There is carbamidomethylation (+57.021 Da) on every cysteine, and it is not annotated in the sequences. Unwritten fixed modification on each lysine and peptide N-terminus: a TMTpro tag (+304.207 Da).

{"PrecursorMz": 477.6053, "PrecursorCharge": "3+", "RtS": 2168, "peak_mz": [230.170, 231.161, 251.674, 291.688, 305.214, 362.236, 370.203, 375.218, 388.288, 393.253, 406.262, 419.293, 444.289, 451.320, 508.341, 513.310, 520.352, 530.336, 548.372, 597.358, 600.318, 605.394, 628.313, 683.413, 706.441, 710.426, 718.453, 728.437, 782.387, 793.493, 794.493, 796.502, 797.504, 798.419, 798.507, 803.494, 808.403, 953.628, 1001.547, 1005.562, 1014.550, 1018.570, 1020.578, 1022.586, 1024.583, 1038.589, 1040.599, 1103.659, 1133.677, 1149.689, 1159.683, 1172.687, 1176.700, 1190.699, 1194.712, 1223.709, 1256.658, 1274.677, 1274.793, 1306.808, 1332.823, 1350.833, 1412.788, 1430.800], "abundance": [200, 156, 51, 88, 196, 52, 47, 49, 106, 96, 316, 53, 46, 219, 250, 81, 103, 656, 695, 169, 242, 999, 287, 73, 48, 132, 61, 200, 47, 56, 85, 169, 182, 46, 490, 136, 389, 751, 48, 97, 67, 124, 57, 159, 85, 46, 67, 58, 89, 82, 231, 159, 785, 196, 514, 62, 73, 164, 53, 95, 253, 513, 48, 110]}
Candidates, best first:
1. RS(ph)PTPGK: confident
Mods: phosphorylation on S2; Precursor error: +0.1 ppm; Matched intensity: 32%; Measured neutral mass: 1429.794 Da
Annotation:
231.16 b1++
305.21 tag ion
451.32 y1
508.34 y2
530.34 b2-H3PO4
600.32 a2
605.39 y3
628.31 b2
706.44 y4
728.44 b4-H3PO4
803.49 y5
808.40 b4-H2O
1430.80 parent

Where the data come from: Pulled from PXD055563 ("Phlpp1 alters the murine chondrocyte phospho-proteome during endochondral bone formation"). The biological material was derived from Mus musculus. Experimental condition: material: chondrocytes; extract: phosphopeptide enriched (Fe-NTA); fraction: 11. The proteins were cleaved with trypsin. The spectra were recorded on Orbitrap Fusion Lumos.